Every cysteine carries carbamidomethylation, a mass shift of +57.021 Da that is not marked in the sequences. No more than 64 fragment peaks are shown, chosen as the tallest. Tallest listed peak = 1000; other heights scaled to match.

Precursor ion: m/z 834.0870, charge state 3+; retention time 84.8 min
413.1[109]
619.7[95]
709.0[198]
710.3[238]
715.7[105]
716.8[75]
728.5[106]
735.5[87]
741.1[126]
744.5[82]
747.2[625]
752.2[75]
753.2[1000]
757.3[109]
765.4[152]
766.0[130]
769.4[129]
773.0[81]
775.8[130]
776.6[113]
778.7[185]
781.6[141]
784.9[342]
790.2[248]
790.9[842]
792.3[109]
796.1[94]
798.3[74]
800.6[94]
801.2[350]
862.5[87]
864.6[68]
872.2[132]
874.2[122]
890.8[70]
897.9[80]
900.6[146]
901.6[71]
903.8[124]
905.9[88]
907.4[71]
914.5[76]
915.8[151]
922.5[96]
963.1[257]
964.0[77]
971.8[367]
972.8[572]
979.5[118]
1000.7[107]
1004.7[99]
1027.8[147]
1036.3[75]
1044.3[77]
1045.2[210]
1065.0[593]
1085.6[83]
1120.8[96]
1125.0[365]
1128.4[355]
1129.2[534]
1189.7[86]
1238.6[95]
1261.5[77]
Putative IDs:
* DHCPAEKGETYQLAKTLGQQLI | 99%
Modified residues: only the fixed ones | Theoretical neutral mass: 2499.2428 Da | Precursor mass error: -1.4 ppm | Explained intensity: 37% | Bond coverage: 12 of 21 | Protein match: Fatty acid synthase subunit alpha (fas2, Q10289) | Species: Schizosaccharomyces pombe | Order not fixed by the main ion series: P4-E6, K7-Q12, K15-T16, L17-G18
Peak labels: 790.9 is b21+++; 1065.0 is b19++; 971.8 is y9; 1125.0 is y20++; 1128.4 is b20++; 801.2 is b14++; 963.1 is b17-H2O++; 710.3 is b6; 709.0 is b12++; 765.4 is b13++; 915.8 is b16++; 900.6 is y8; 413.1 is b3; 1000.7 is b18++; 796.1 is y21+++; 901.6 is y8 isotope

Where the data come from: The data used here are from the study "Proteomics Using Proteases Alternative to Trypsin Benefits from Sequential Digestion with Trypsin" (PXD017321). Derived from Schizosaccharomyces pombe OY26. Sample conditions: strain: oy26; material: whole cell lysate; extract: in-gel digest with AspN. Digestion: Asp-N. Instrument used: LTQ Orbitrap Elite. Fragmentation used: CID. Fragments were measured at unit resolution, so match them within 0.5 m/z.